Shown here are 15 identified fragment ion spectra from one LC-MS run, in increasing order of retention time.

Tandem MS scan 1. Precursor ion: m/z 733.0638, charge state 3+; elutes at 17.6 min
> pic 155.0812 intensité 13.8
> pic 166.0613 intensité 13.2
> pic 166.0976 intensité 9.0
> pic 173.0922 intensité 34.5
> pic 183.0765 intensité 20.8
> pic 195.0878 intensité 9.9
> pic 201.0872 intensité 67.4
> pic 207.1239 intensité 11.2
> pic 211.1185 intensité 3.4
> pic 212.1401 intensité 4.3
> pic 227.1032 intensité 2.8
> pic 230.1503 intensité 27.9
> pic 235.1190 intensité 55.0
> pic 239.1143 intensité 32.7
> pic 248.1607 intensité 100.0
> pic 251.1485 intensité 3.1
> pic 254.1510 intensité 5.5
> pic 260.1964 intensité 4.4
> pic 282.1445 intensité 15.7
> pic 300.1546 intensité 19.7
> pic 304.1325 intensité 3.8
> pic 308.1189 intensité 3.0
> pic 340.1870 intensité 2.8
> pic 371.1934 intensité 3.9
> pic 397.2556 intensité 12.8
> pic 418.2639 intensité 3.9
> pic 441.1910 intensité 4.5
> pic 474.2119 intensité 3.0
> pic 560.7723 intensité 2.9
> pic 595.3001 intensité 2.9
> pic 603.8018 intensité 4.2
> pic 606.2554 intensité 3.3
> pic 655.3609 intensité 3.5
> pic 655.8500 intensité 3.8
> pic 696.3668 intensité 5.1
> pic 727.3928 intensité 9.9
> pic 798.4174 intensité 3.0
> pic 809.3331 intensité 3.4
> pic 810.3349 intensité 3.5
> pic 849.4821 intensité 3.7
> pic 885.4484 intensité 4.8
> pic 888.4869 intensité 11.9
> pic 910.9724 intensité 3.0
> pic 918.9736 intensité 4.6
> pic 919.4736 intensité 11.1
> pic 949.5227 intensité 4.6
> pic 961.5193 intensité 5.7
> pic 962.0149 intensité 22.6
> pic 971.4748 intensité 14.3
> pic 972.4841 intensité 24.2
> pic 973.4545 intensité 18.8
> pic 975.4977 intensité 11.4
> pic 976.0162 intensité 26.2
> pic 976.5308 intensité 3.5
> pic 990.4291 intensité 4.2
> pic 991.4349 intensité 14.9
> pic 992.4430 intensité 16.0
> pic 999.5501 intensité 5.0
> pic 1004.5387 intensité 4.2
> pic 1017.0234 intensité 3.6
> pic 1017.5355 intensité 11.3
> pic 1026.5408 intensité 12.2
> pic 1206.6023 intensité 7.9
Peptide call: EAVAEGKRPASGRPELMGITK
How sure: 90%
Molecular formula: C93H161N29O30S; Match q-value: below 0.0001; Source protein: DNA-directed RNA polymerase subunit beta' (rpoC, A0AAJ5VCT3)
Peak assignments: 248.1607 y2; 418.2639 y4; 888.4869 y8; 849.4821 y16²⁺; 949.5227 y18²⁺; 201.0872 b2; 300.1546 b3; 371.1934 b4; 655.3609 b13²⁺; 918.9736 b18²⁺; 975.4977 b19²⁺; 230.1503 y2-H2O; 183.0765 b2-H2O; 282.1445 b3-H2O; 1017.0234 b20-H2O²⁺; 1017.5355 b20-NH3²⁺; 173.0922 a2; 727.3928 precursor-NH3³⁺; 227.1032 internal-PE; 340.1870 internal-PEL
Probably co-isolated: HTMAYLTGDPHSSTPSDHIK (3+, m/z 732.35): 239.1143 b2; 260.1964 y2; 397.2556 y3; 441.1910 b4; 696.3668 y6; 971.4748 y9; 990.4291 b9

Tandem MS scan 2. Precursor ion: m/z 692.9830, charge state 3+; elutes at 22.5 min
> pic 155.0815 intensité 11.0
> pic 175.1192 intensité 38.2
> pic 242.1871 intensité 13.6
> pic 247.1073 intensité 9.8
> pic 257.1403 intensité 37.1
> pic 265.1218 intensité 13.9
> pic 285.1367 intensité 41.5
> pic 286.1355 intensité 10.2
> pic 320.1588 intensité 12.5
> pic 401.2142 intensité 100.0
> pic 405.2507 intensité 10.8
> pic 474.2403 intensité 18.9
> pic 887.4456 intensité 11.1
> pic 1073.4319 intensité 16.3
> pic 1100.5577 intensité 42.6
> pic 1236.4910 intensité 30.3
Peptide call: IKYTATYYDASM[Oxidation]HDPER
How sure: 90%
Molecular formula: C91H133N23O31S; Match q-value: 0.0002
Peak assignments: 175.1192 y1; 401.2142 y3; 1073.4319 y9; 1236.4910 y10; 242.1871 b2; 405.2507 b3

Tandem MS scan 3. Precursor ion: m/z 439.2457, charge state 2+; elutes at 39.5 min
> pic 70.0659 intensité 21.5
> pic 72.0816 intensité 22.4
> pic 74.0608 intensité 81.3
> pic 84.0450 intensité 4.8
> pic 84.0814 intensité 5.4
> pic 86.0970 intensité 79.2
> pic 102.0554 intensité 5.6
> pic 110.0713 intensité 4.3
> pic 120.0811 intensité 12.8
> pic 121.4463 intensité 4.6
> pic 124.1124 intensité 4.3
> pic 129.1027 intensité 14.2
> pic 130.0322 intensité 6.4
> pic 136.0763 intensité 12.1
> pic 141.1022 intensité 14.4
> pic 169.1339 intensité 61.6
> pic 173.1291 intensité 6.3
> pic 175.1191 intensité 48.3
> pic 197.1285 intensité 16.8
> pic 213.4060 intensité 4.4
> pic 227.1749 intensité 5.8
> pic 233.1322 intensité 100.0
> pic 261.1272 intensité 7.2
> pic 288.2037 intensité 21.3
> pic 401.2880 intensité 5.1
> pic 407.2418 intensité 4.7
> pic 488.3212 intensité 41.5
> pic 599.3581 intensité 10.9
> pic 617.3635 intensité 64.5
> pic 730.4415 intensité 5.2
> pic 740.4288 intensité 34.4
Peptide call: M[Oxidation]IESLLR
How sure: 99%
Molecular formula: C37H68N10O12S; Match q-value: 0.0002
Peak assignments: 175.1191 y1; 288.2037 y2; 401.2880 y3; 488.3212 y4; 617.3635 y5; 730.4415 y6; 261.1272 b2; 599.3581 y5-H2O; 197.1285 b2-CH4SO; 233.1322 a2; 227.1749 internal-LL; 84.0450 imm. E-H2O; 86.0970 imm. L/I; 102.0554 imm. E

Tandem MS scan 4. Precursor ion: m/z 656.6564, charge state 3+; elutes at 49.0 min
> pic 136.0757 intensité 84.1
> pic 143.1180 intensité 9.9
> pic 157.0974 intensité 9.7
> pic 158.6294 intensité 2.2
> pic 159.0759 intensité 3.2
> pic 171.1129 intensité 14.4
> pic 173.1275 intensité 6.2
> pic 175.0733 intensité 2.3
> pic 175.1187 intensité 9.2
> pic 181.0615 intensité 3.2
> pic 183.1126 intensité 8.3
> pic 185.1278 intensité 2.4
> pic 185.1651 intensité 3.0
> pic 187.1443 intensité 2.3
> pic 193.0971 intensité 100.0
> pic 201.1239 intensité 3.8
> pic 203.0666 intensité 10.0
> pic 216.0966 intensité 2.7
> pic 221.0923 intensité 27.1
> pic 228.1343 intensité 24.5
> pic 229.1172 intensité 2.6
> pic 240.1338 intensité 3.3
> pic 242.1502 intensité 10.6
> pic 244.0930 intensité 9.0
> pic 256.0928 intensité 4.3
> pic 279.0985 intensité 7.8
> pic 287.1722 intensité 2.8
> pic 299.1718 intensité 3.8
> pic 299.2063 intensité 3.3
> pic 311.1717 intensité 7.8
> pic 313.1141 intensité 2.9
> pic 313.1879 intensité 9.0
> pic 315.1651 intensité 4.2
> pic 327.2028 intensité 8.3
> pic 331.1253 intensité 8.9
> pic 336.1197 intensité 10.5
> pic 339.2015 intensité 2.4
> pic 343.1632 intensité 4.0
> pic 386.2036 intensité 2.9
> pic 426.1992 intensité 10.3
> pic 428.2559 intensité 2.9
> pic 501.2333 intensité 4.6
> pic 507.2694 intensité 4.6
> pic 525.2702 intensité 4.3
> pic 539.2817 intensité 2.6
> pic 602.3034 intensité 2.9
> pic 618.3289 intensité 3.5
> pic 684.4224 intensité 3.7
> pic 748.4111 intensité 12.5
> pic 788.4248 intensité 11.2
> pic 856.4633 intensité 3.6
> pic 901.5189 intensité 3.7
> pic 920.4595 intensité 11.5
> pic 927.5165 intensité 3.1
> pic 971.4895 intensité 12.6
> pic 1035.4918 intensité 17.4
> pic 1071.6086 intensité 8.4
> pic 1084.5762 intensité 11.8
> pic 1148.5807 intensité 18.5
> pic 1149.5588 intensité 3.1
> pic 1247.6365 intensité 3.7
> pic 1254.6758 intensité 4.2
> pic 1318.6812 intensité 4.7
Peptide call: GYDSAGVAVIDGDGALGM[Oxidation]RK
How sure: 90%
Molecular formula: C82H134N24O30S; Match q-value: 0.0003; Source protein: Glutamine--fructose-6-phosphate transaminase (Isomerizing) (glmS, A0ACD4B807)
Peak assignments: 507.2694 y4; 748.4111 y7; 920.4595 y9; 1035.4918 y10; 1148.5807 y11; 1247.6365 y12; 1318.6812 y13; 221.0923 b2; 336.1197 b3; 856.4633 y9-CH4SO; 971.4895 y10-CH4SO; 1084.5762 y11-CH4SO; 1254.6758 y13-CH4SO; 193.0971 a2; 143.1180 internal-VA-CO; 157.0974 internal-GV; 159.0759 internal-SA; 171.1129 internal-VA; 175.0733 internal-DS-CO; 185.1278 internal-AL; 201.1239 internal-ID-CO; 203.0666 internal-DS; 216.0966 internal-SAG; 228.1343 internal-AGV; 229.1172 internal-ID; 242.1502 internal-GAL; 244.0930 internal-DGA; 279.0985 internal-YD; 299.1718 internal-AGVA; 315.1651 internal-SAGV; 327.2028 internal-GVAV; 331.1253 internal-DSAG; 136.0757 imm. Y

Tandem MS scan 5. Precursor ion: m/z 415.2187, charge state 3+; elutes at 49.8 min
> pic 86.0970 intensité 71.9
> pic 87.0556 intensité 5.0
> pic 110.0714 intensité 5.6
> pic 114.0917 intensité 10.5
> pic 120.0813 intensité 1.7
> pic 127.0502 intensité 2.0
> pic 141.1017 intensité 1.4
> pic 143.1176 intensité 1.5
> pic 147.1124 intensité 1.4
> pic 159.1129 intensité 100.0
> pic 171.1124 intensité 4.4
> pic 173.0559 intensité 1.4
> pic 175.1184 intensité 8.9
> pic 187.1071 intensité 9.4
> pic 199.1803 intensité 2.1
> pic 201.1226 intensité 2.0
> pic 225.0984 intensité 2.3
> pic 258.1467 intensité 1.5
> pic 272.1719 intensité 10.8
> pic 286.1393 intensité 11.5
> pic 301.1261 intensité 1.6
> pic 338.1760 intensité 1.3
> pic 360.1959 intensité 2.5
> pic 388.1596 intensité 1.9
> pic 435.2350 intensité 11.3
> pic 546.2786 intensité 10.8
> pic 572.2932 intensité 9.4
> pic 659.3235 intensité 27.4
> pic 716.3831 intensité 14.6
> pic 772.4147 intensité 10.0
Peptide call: SVGDLLSHYPR
How sure: 99%
Molecular formula: C55H86N16O17; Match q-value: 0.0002
Peak assignments: 175.1184 y1; 272.1719 y2; 435.2350 y3; 572.2932 y4; 659.3235 y5; 772.4147 y6; 187.1071 b2; 159.1129 a2; 173.0559 internal-GD; 201.1226 internal-LS; 225.0984 internal-SH; 286.1393 internal-GDL; 388.1596 internal-SHY; 86.0970 imm. L/I; 110.0714 imm. H

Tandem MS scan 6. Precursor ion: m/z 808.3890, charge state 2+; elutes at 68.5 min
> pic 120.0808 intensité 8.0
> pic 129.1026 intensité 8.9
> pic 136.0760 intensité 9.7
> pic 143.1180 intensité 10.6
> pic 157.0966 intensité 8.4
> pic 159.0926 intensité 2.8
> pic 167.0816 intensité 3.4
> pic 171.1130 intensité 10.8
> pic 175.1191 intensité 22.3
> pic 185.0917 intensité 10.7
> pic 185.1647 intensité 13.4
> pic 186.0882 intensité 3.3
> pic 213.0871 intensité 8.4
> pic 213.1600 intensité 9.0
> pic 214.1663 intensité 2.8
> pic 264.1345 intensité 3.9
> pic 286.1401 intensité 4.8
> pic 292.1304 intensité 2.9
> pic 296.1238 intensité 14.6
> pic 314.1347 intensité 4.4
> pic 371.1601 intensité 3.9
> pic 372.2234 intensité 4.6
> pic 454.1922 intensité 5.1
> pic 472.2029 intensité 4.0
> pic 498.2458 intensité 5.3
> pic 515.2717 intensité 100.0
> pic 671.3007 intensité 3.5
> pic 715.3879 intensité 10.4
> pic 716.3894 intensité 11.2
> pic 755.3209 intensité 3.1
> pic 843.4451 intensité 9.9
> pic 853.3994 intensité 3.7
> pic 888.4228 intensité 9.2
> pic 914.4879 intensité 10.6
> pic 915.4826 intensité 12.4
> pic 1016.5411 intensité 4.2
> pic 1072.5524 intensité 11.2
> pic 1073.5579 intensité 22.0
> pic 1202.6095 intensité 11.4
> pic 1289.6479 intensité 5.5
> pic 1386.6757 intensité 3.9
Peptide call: [Acetyl]-STPSEGTAQSIPGWR
How sure: 90%
Molecular formula: C69H106N20O25; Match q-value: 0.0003
Peak assignments: 175.1191 y1; 515.2717 y4; 715.3879 y6; 843.4451 y7; 914.4879 y8; 1072.5524 y10; 498.2458 y4-NH3; 213.0871 b2-H2O; 755.3209 b8-H2O; 157.0966 internal-PS-CO; 167.0816 internal-PS-H2O; 185.0917 internal-PS; 286.1401 internal-TPS; 296.1238 internal-PSE-H2O; 314.1347 internal-PSE; 472.2029 internal-PSEGT; 159.0926 imm. W

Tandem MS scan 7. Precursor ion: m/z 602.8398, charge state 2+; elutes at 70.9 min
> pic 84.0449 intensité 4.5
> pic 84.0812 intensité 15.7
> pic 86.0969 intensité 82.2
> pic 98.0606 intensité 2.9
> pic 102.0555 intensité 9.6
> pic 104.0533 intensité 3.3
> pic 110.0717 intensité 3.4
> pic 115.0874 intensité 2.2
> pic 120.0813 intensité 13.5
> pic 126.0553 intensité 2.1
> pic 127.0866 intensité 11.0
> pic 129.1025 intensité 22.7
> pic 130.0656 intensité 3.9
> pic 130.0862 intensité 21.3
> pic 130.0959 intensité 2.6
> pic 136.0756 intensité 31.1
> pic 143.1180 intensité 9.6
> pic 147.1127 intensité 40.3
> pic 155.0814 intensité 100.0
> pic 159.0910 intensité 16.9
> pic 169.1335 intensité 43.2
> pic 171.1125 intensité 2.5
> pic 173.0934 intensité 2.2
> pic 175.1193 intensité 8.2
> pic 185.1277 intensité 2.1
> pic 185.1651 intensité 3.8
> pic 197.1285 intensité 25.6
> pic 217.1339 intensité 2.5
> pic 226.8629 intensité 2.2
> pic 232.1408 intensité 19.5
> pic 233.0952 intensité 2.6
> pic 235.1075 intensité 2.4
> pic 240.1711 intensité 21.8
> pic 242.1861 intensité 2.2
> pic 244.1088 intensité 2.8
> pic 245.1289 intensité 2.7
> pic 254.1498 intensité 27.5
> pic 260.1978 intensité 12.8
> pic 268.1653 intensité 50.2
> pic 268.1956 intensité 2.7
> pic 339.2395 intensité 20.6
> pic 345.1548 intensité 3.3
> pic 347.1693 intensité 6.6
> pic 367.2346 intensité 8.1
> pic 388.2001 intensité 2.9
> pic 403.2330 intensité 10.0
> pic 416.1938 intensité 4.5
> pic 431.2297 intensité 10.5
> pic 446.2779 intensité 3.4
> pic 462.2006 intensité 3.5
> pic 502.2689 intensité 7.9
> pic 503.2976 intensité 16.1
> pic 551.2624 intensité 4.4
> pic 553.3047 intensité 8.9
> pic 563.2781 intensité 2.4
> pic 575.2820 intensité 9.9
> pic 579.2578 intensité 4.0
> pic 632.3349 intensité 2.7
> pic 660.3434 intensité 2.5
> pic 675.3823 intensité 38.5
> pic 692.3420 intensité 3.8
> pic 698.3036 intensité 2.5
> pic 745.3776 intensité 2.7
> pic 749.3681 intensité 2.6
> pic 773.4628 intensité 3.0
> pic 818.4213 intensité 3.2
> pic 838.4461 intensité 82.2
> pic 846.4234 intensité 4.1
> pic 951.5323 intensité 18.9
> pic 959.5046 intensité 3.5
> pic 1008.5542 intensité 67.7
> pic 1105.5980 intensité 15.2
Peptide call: VPGIYATGWIK
How sure: 85%
Not ruled out: VPGLYATGWIK (prob. 10%)
Mass alone cannot separate the I and L versions.
Molecular formula: C59H89N13O14; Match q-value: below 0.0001
Peak assignments (first sequence): 147.1127 y1; 260.1978 y2; 446.2779 y3; 503.2976 y4; 675.3823 y6; 838.4461 y7; 951.5323 y8; 1008.5542 y9; 1105.5980 y10; 553.3047 y10²⁺; 197.1285 b2; 254.1498 b3; 367.2346 b4; 129.1025 y1-H2O; 130.0862 y1-NH3; 242.1861 y2-H2O; 169.1335 a2; 339.2395 a4; 127.0866 internal-PG-CO; 143.1180 internal-GI-CO; 155.0814 internal-PG; 171.1125 internal-GI; 173.0934 internal-AT; 235.1075 internal-YA; 244.1088 internal-GW; 268.1653 internal-PGI; 345.1548 internal-TGW; 416.1938 internal-ATGW; 431.2297 internal-PGIY; 502.2689 internal-PGIYA; 84.0812 imm. K-NH3; 86.0969 imm. L/I; 136.0756 imm. Y; 159.0910 imm. W

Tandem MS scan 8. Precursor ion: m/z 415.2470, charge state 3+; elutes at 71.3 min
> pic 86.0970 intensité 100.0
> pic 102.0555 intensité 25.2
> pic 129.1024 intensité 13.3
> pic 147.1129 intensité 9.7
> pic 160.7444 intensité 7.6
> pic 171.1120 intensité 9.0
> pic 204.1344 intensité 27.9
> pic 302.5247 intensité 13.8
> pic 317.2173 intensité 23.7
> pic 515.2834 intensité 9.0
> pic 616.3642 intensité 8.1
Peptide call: DKLSAIEAVLGK
How sure: 90%
Molecular formula: C55H98N14O18; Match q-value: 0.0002; Source protein: UvrABC system protein C (uvrC, A0A4Y4B2Y4)
Peak assignments: 147.1129 y1; 204.1344 y2; 317.2173 y3; 616.3642 y6; 515.2834 b5; 129.1024 y1-H2O; 171.1120 internal-AV; 86.0970 imm. L/I; 102.0555 imm. E

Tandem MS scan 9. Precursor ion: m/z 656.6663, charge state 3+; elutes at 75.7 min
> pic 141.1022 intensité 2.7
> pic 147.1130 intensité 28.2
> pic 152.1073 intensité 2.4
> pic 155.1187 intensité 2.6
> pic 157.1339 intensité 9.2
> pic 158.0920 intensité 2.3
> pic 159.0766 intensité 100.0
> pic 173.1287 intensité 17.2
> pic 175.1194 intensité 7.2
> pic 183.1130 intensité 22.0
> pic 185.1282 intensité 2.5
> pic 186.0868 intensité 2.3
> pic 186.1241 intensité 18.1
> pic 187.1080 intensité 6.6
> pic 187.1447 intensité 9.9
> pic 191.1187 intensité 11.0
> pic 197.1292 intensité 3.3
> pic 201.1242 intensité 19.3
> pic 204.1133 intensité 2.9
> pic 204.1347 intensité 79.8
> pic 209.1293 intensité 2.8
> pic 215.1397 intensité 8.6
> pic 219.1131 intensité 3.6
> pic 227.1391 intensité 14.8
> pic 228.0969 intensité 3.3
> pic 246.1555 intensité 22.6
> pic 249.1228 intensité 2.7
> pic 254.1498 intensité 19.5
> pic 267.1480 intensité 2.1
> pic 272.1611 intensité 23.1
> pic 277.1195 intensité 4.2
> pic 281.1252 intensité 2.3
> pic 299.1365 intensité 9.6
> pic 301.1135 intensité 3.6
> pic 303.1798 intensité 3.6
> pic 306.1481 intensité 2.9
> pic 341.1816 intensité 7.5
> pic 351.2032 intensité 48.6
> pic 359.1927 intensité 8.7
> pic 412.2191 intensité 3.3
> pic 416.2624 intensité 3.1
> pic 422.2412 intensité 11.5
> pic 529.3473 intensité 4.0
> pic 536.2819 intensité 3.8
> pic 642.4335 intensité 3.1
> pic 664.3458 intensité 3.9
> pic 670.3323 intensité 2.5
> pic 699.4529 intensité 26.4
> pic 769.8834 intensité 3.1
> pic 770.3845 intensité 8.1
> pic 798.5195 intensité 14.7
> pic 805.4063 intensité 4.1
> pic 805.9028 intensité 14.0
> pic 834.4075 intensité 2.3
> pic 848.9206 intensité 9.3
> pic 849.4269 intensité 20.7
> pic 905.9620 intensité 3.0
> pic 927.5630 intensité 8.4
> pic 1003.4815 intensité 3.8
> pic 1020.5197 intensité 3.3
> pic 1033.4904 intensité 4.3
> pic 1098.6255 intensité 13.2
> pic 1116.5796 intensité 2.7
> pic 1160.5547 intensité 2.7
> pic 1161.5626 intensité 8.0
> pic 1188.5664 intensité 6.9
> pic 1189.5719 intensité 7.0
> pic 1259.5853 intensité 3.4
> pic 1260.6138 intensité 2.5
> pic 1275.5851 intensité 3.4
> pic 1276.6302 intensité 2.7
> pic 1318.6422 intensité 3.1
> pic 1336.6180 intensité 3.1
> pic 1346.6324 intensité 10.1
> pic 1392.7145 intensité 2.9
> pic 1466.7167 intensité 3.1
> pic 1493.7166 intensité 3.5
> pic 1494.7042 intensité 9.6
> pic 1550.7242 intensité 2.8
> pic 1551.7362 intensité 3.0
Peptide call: SALSAFEELRAEQNAFGK
How sure: 99%
Molecular formula: C86H134N24O29; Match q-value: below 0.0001
Peak assignments: 147.1130 y1; 204.1347 y2; 351.2032 y3; 422.2412 y4; 536.2819 y5; 664.3458 y6; 1020.5197 y9; 769.8834 y13²⁺; 805.4063 y14²⁺; 848.9206 y15²⁺; 159.0766 b2; 272.1611 b3; 359.1927 b4; 186.1241 y2-H2O; 187.1080 y2-NH3; 1116.5796 y10-NH3; 254.1498 b3-H2O; 341.1816 b4-H2O; 412.2191 b5-H2O; 157.1339 internal-AL-CO; 158.0920 internal-NA-CO; 173.1287 internal-LS-CO; 183.1130 internal-LS-H2O; 185.1282 internal-AL; 186.0868 internal-NA; 191.1187 internal-AF-CO; 201.1242 internal-LS; 219.1131 internal-AF; 249.1228 internal-FE-CO; 277.1195 internal-FE; 306.1481 internal-SAF
Probably co-isolated: LTGNEVGLLLGAR (2+, m/z 656.88): 175.1194 y1; 215.1397 b2; 246.1555 y2; 303.1798 y3; 416.2624 y4; 529.3473 y5; 642.4335 y6; 699.4529 y7; 798.5195 y8; 927.5630 y9; 1098.6255 y11

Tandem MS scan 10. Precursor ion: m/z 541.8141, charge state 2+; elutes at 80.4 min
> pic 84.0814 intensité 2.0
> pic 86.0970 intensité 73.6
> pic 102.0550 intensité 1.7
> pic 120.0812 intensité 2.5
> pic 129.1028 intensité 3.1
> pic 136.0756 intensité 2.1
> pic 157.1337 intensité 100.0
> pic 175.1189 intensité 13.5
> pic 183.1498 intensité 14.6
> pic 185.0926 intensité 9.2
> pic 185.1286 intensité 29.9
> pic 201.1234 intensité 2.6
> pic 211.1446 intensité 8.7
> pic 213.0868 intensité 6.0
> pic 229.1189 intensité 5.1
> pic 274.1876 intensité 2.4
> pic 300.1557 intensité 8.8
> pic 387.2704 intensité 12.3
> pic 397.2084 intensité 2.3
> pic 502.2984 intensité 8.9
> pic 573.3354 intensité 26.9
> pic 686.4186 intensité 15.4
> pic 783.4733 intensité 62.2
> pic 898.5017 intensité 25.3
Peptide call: AIDPLADLVR
How sure: 99%
Molecular formula: C48H83N13O15; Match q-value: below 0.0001; Source protein: SIS domain-containing protein (MLI01_00550, A0A4Y4B3V6)
Peak assignments: 175.1189 y1; 274.1876 y2; 387.2704 y3; 502.2984 y4; 573.3354 y5; 686.4186 y6; 783.4733 y7; 898.5017 y8; 185.1286 b2; 300.1557 b3; 397.2084 b4; 157.1337 a2; 183.1498 internal-PL-CO; 185.0926 internal-DP-CO; 201.1234 internal-ID-CO; 211.1446 internal-PL; 213.0868 internal-DP; 229.1189 internal-ID; 86.0970 imm. L/I

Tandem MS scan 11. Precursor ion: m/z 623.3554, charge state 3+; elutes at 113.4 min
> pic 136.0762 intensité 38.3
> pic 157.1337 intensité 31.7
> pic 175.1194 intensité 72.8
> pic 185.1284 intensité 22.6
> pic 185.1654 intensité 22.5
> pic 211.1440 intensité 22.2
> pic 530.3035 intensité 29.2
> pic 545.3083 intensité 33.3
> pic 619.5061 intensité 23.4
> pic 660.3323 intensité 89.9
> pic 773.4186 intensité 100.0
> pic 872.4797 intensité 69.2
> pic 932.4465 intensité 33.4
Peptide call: AALAAGLITDVVLDEGLAR
How sure: 90%
Molecular formula: C82H142N22O27; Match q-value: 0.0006
Peak assignments: 175.1194 y1; 545.3083 y5; 660.3323 y6; 773.4186 y7; 872.4797 y8; 157.1337 internal-AL-CO; 185.1284 internal-AL

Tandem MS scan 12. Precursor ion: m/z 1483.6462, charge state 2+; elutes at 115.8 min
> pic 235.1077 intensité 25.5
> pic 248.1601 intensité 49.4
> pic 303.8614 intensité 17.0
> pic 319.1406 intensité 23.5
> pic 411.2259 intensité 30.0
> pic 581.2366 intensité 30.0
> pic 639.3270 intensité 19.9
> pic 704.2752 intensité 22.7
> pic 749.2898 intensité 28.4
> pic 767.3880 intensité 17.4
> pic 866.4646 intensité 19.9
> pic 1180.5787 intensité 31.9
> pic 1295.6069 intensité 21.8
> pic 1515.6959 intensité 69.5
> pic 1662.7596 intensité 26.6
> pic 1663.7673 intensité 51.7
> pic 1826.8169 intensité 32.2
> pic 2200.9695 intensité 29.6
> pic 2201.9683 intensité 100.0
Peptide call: DFGNFANPDYYFGYDNAEVQDLYTK
How sure: 90%
Molecular formula: C137H180N30O45; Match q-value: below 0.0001
Peak assignments: 248.1601 y2; 411.2259 y3; 639.3270 y5; 767.3880 y6; 866.4646 y7; 1180.5787 y10; 1295.6069 y11; 1515.6959 y13; 1662.7596 y14; 2200.9695 y18; 581.2366 b5; 749.2898 b7-NH3; 235.1077 a2; 319.1406 internal-FGN; 1663.7673 y14+i

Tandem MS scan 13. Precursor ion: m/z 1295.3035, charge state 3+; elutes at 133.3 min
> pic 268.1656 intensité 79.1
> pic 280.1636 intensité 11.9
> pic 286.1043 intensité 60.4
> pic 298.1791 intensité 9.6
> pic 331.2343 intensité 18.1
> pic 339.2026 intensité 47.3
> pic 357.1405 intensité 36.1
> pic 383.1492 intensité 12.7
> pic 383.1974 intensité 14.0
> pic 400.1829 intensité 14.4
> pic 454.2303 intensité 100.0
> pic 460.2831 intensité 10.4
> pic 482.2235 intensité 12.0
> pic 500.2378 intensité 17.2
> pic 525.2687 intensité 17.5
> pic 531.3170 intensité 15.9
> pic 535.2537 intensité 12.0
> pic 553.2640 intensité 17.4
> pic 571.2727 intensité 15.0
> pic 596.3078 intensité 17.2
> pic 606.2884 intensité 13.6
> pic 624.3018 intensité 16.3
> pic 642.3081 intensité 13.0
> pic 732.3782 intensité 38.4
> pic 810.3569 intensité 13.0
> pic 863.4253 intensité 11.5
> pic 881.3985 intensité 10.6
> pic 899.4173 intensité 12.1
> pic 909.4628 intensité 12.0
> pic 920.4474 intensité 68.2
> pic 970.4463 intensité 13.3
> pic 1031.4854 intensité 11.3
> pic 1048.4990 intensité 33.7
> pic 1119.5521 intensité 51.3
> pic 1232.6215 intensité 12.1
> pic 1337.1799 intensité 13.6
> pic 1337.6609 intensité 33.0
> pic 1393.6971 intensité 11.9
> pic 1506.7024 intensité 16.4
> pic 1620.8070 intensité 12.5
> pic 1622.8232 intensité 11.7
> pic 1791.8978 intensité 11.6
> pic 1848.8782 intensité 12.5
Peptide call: DSTPVAADAAALEPLTEREVEVLNC[Carbamidomethyl]LAQGMSNAEIAK
How sure: 90%
Molecular formula: C163H271N45O60S2; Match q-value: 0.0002
Peak assignments: 331.2343 y3; 460.2831 y4; 531.3170 y5; 732.3782 y7; 863.4253 y8; 920.4474 y9; 1048.4990 y10; 1119.5521 y11; 1232.6215 y12; 1506.7024 y14; 500.2378 b5; 571.2727 b6; 642.3081 b7; 899.4173 b10; 970.4463 b11; 1031.4854 y10-NH3; 286.1043 b3-H2O; 383.1492 b4-H2O; 482.2235 b5-H2O; 553.2640 b6-H2O; 624.3018 b7-H2O; 810.3569 b9-H2O; 881.3985 b10-H2O; 1791.8978 b18-NH3; 268.1656 internal-PVA; 339.2026 internal-PVAA; 454.2303 internal-PVAAD; 525.2687 internal-PVAADA

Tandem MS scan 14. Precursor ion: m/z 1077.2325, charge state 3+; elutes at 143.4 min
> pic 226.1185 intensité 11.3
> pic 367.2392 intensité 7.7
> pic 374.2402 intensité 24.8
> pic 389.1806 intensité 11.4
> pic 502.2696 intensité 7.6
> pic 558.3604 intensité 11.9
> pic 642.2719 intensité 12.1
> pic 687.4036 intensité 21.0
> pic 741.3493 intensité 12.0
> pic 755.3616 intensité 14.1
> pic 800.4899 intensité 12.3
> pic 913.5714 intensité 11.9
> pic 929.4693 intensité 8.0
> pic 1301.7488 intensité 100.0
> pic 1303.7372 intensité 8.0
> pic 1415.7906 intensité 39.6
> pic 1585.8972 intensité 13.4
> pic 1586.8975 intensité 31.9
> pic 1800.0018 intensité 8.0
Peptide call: ASESVDAILSGGDEVTLGLNPQYLIEALGAVK
How sure: 90%
Molecular formula: C142H233N35O50; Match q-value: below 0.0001; Source protein: DNA polymerase III subunit beta (dnaN, A0ACD4B5K2)
Peak assignments: 374.2402 y4; 558.3604 y6; 687.4036 y7; 800.4899 y8; 913.5714 y9; 1301.7488 y12; 1415.7906 y13; 1585.8972 y15; 642.2719 b7-H2O; 755.3616 b8-H2O; 226.1185 internal-PQ; 389.1806 internal-PQY; 502.2696 internal-PQYL

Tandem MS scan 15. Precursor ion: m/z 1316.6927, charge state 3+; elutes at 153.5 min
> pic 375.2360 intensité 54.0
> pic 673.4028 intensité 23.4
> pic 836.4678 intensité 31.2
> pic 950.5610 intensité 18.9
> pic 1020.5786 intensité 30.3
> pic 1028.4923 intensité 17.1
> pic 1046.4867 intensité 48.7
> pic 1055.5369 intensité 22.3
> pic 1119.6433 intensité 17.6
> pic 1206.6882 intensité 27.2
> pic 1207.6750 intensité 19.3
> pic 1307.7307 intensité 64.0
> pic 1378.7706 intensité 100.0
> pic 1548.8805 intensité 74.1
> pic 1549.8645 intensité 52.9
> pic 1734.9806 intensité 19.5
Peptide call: LVSETC[Carbamidomethyl]DQIVSIPISAATESLNAGIATSVALYQVASLR
How sure: 90%
Molecular formula: C171H287N45O59S; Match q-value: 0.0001; Source protein: 23S rRNA (Guanosine(2251)-2'-O)-methyltransferase RlmB (rlmB, A0ACD4B478)
Peak assignments: 375.2360 y3; 673.4028 y6; 836.4678 y7; 1020.5786 y9; 1119.6433 y10; 1206.6882 y11; 1307.7307 y12; 1378.7706 y13; 1548.8805 y15; 1046.4867 b9

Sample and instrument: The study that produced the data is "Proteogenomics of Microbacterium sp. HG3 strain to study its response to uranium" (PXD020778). The sample under study is from Microbacterium sp. Conditions of this sample: strain: HG3. Cleavage enzyme: trypsin. Analysis was carried out on Q Exactive HF.